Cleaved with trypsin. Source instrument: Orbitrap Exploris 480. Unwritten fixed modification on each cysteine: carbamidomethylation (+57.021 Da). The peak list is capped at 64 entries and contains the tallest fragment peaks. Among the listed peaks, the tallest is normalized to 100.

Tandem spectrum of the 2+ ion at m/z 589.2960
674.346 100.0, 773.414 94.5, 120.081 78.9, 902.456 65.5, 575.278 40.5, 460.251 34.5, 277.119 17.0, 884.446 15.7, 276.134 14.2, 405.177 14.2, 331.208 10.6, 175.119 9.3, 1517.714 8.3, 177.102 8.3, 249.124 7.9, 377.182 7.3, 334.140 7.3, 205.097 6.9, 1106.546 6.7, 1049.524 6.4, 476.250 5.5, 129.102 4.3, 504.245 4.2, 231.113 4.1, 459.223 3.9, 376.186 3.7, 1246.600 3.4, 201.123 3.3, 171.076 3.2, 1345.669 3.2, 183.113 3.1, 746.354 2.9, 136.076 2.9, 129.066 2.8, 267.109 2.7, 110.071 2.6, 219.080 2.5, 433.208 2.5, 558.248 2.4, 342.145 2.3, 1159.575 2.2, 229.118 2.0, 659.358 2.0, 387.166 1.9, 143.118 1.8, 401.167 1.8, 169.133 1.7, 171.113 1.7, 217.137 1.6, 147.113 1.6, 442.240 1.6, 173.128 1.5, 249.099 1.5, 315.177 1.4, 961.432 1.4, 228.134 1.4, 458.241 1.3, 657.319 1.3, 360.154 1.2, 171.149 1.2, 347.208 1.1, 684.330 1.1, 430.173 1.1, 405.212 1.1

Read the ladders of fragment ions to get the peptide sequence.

Converting the precursor at m/z 589.2960 (2+) to neutral mass gives 1176.577 Da.

The y ladder begins at 19.018 (water plus a proton) and is read from the C-terminus:
y1 175.119: +156.101 = R
y 331.208: +156.089 = a gap that fits R, or G + V (order open)
y 460.251: +129.043 = E
y 575.278: +115.027 = D
y 674.346: +99.068 = V
y 773.414: +99.068 = V
y 902.456: +129.042 = E
y 1049.524: +147.068 = F
y 1106.546: +57.022 = G
End of the y ladder to MH+: 71.04 = A

The b-ion series, read from the N-terminus, with a start of 1.007 (one proton):
b 129.066: +128.059 = a gap that fits Q, or A + G (order open)
b 276.134: +147.068 = F
b 405.177: +129.043 = E
b 504.245: +99.068 = V

That gives AGFEVVDE{156.089}R; these steps do not settle the rest.

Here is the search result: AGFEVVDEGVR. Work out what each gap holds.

GV accounts for the 156.089 gap (calc. 156.090).
The whole peptide comes to 1176.578 Da, against 1176.577 measured.

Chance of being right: 99%
Assigned peaks: y1+ = 175.119; y3+ = 331.208; y4+ = 460.251; y5+ = 575.278; y6+ = 674.346; y7+ = 773.414; y8+ = 902.456; y9+ = 1049.524; y10+ = 1106.546; b2+ = 129.066; b3+ = 276.134; b4+ = 405.177; b5+ = 504.245; y4-H2O+ = 442.240; y5-NH3+ = 558.248; y6-NH3+ = 657.319; y8-H2O+ = 884.446; b4-H2O+ = 387.166; a4+ = 377.182; a5+ = 476.250; internal GF-CO = 177.102; internal EV-CO = 201.123; internal GF = 205.097; internal EV = 229.118; internal FE-CO = 249.124; internal FE = 277.119; internal GFE = 334.140; internal FEV = 376.186; internal VDEG = 401.167; internal GFEV = 433.208; Imm-F = 120.081